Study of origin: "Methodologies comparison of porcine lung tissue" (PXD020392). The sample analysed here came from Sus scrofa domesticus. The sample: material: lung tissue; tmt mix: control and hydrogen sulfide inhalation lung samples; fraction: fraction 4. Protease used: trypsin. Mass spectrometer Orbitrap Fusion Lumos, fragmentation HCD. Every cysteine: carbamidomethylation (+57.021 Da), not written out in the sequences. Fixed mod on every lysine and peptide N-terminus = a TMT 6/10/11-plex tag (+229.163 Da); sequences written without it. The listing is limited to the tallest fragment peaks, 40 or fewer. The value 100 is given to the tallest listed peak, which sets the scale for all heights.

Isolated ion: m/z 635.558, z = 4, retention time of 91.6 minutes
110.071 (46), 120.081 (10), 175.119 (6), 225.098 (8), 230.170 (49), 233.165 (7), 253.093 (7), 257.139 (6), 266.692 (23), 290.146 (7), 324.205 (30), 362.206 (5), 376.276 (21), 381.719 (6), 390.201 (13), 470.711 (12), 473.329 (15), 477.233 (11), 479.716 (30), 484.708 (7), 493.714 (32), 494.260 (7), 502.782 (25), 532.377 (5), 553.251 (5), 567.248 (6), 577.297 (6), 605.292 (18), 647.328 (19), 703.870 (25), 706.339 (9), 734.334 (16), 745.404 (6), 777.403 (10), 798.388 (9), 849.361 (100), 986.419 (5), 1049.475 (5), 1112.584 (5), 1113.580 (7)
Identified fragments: b5 849.361; tag ion 230.170; Imm-H 110.071; b6^2 493.714; y3^2 324.205; y10^2 703.870; y6^2 502.782; y2^2 266.692; y1 376.276; y9^2 647.328; b3 605.292; b4 734.334; b1 390.201; b2 477.233; y11^2 777.403; Imm-F 120.081; a4 706.339; DH-CO internal 225.098; DH internal 253.093; b6-H2O^2 484.708; a3 577.297; y4-NH3 745.404; b7^2 567.248; y4^2 381.719; b6 986.419; a1 362.206; y2 532.377
Best match: CSQEDHFLSSDLEDDRK, near certain
Formula: C100[13C]8H169N27[15N]2O39S | Monoisotopic mass: 2538.2062 Da | Cleavages seen: 13 of 16 | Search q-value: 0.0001 | From protein: LIM and cysteine-rich domains protein 1 (LMCD1, Q5PXT2) | Residues: 52-68 | Protein's organism: Sus scrofa | Measured neutral mass: 2538.203 Da | Order taken from the database: S9-D11, L12-E13